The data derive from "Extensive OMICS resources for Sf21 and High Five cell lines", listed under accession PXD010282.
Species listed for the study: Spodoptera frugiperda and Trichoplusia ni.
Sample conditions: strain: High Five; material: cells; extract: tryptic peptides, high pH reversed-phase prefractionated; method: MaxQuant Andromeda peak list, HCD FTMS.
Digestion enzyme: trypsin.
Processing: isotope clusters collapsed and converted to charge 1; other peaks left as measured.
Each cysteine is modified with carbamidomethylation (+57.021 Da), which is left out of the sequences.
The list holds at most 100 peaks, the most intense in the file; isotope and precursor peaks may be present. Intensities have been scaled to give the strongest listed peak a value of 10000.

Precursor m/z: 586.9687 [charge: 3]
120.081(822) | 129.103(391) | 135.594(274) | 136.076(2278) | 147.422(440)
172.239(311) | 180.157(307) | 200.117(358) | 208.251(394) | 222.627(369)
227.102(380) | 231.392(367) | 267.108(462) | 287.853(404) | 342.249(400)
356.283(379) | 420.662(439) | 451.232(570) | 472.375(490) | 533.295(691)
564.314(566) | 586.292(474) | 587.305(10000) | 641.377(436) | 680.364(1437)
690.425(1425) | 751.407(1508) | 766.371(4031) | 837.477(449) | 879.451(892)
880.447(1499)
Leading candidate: HEALLSDLEAFGN[+0.9840]TIK (confidence 0.95)
Molecular formula: C78H123N19O27
Calculated mass: 1757.8836 Da
Intensity explained: 39%
Bonds covered: 8 of 15
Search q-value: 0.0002
Residues whose order the peaks leave open: H1-E2, A3-L4, S6-D7, G12-K16
Marked peaks: 533.295 (y5) | 680.364 (y6) | 751.407 (y7) | 880.447 (y8) | 267.108 (b2) | 451.232 (b4) | 564.314 (b5) | 766.371 (b7) | 879.451 (b8) | 129.103 (y1-H2O) | 120.081 (Imm-F)